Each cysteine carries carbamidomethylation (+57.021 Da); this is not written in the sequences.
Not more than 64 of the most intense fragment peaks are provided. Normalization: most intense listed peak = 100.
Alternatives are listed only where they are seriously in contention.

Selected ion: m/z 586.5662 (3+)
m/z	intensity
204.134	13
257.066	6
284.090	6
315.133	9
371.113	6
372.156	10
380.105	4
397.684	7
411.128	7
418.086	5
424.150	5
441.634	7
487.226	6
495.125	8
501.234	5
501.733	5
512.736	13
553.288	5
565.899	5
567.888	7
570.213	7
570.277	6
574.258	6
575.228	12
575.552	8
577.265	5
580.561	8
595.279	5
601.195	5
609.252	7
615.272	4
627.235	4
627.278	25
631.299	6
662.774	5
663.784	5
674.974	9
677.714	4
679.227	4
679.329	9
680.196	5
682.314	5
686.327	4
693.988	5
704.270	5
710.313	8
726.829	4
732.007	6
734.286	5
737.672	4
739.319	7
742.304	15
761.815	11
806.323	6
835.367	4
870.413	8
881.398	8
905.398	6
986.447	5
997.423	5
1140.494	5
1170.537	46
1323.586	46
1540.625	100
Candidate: GCGCANDAASGKM[+15.9949]EEGK
Estimated confidence: 90%
Close rivals: none found
Mods: oxidation on M13; Molecular formula: C65H108N22O29S3; Calculated monoisotopic mass: 1756.6815 Da; Bond coverage: 7 of 16; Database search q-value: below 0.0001; From protein: Uncharacterized protein (Amuc_0883, B2UQI1); Taxon: Akkermansia muciniphila; Neutral mass: 1756.677 Da; Order not fixed by the main ion series: G1-C2, A5-A9, G11-K12, M13-E15, G16-K17
Peak assignments:
y2	204.134
y5	609.252
y7++	397.684
y8	881.398
y13	1323.586
y14++	742.304
y15	1540.625
b12++	575.228
y14-CH4SO++	710.313
y15-H2O++	761.815
b3-H2O	257.066
b14-H2O++	704.270
prec-H2O+++	580.561

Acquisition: Sample organism: Akkermansia muciniphila ATCC BAA-835. Peptides were produced with trypsin as the protease. Instrument: timsTOF Pro.